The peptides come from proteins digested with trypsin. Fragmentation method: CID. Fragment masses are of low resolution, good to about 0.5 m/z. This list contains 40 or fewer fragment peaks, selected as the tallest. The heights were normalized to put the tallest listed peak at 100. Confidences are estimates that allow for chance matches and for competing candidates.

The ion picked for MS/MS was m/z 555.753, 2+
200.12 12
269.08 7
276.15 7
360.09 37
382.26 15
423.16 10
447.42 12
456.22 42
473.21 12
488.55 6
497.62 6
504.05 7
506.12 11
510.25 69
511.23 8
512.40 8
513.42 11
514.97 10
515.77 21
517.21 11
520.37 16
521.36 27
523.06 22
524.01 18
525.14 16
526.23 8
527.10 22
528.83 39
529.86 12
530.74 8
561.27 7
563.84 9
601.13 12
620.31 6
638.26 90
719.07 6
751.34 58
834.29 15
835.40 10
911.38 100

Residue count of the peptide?
9 residues long.

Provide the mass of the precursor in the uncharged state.
Computed: 1109.491 Da. Method: (m/z − 1.00728) × 2.

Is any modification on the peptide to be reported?
Yes. Modification entry: carbamidomethylation on C3 and oxidation on M7.

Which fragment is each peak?
200.12	b2
276.15	y2
360.09	b3
423.16	y3
456.22	y7++
473.21	b4
510.25	y4
511.23	y4 iso1
520.37	y8++
601.13	b5
620.31	y5-H2O
638.26	y5
751.34	y6
911.38	y7

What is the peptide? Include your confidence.
AQC(cam)IQSM(ox)TR
Confidence: very high, 99%

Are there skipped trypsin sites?
No missed cleavages.